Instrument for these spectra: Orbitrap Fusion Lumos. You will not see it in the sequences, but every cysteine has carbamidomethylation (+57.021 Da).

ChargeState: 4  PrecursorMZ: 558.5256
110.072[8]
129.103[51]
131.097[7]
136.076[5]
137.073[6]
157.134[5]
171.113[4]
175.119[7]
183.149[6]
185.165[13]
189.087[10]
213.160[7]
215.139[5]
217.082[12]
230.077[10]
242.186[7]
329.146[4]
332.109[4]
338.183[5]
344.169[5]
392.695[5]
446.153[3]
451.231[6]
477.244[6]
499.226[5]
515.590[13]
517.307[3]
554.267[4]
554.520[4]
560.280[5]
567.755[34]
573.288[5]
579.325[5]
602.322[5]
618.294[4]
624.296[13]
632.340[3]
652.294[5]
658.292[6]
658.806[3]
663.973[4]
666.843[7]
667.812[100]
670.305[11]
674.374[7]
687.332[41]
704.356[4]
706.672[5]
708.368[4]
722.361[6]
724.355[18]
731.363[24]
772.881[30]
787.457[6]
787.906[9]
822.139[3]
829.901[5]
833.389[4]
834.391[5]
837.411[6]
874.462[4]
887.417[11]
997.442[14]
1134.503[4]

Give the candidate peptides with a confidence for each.
  LKSEDNPLSLHCEEKFER	0.99

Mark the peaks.
110.07 imm. H; 175.12 y1; 189.09 internal-SE-CO; 217.08 internal-SE; 230.08 internal-DN; 242.19 b2; 332.11 internal-SED; 338.18 internal-SLH; 344.17 b6++; 392.70 b7++; 446.15 internal-SEDN; 451.23 y3; 499.23 y7++; 515.59 y12+++; 554.27 prec-NH3++++; 554.52 prec-NH3++++ isotope; 567.76 y8++; 573.29 b5; 579.33 y4; 624.30 y9++; 658.81 y10-H2O++; 663.97 y16+++; 667.81 y10++; 670.31 b6-NH3; 687.33 b6; 706.67 y17+++; 708.37 y5; 724.36 y11++; 772.88 y12++; 829.90 y13++; 837.41 y6; 887.42 y14++; 997.44 y7; 1134.50 y8

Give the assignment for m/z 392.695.
Assignment for m/z 392.695: b7++, i.e. the first 7 residues (LKSEDNP), charge 2+.

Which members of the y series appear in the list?
y1, y3, y4, y5, y6, y7, y8, y9, y10, y11, y12, y13, y14, y16 and y17.

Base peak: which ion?
Ion: y10++. m/z: 667.812. Corresponds to the last 10 residues (SLHCEEKFER), charge 2+.

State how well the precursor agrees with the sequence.
Compared with the calculated m/z (558.5245), the error amounts to +2.0 ppm.